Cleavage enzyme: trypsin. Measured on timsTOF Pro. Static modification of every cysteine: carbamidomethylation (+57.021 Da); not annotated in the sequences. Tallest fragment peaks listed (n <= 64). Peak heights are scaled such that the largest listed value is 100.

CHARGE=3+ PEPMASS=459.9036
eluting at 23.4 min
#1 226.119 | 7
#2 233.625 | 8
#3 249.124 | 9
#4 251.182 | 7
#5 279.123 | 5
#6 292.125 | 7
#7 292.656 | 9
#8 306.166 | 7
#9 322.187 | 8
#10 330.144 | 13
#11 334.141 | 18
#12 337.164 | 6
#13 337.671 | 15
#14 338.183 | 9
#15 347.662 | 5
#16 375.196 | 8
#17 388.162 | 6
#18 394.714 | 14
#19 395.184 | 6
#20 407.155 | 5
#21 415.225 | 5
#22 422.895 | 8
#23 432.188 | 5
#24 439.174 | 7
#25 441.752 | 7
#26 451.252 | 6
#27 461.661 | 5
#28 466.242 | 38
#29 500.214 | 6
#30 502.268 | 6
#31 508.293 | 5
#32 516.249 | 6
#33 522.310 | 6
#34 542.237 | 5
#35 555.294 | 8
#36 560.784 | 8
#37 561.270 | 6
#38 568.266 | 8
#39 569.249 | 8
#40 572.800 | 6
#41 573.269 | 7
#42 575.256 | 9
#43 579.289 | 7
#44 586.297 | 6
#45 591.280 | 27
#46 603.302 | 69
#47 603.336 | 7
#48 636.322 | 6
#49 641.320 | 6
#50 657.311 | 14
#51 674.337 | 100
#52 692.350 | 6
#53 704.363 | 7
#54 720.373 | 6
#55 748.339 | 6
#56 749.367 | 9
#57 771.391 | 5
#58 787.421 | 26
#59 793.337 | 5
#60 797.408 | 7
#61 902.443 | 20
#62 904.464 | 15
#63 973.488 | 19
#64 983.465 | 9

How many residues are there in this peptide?
11 residues.

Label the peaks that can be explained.
233.625 -> y_3++, 322.187 -> int. IAH, 334.141 -> int. FAD, 337.164 -> int. AHQ, 337.671 -> y_5++, 338.183 -> y_2+, 466.242 -> y_3+, 560.784 -> y_9++, 573.269 -> b_5-H2O+, 591.280 -> b_5+, 603.302 -> y_4+, 657.311 -> y_5-NH3+, 674.337 -> y_5+, 704.363 -> b_6+, 787.421 -> y_6+, 902.443 -> y_7+, 973.488 -> y_8+

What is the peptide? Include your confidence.
KEFADIAHQYR [99%]

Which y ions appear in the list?
y2, y3, y4, y5, y6, y7, y8 and y9.

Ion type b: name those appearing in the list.
b5 and b6.